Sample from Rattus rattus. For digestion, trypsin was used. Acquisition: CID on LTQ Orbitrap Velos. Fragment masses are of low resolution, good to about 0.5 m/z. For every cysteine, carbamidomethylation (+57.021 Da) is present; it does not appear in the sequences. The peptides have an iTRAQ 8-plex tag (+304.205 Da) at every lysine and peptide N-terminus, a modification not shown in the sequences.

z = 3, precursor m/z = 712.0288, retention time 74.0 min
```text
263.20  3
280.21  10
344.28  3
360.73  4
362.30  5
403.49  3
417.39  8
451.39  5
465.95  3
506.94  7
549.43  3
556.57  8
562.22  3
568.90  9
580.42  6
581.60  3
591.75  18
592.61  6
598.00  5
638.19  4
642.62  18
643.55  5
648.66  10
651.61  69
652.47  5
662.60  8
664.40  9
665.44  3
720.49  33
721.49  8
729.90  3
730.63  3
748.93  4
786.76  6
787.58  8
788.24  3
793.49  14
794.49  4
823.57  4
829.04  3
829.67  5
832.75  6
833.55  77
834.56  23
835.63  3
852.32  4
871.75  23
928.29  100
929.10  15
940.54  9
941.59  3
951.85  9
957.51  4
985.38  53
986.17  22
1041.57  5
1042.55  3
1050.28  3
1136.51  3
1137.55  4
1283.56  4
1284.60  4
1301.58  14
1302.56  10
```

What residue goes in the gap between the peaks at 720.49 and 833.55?
The two peaks differ by 113.06; this matches leucine or isoleucine (L/I), residue mass 113.08.

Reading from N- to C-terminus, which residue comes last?
Phenylalanine [F].

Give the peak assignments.
263.20	y2-NH3+
280.21	y2+
417.39	b5++
549.43	y4+
598.00	b8++
642.62	y10-H2O++
651.61	y10++
662.60	b9-H2O++
664.40	y5+
665.44	y5+ isotope
720.49	b4+
721.49	b4+ isotope
793.49	y6+
794.49	y6+ isotope
833.55	b5+
834.56	b5+ isotope
871.75	b12++
928.29	b13++
940.54	y7+
941.59	y7+ isotope
985.38	b14++
1041.57	y8+
1042.55	y8+ isotope
1301.58	y10+
1302.56	y10+ isotope

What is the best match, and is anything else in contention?
TGQEIPYTFEDRINF 0.99

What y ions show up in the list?
y2, y4, y5, y6, y7, y8 and y10.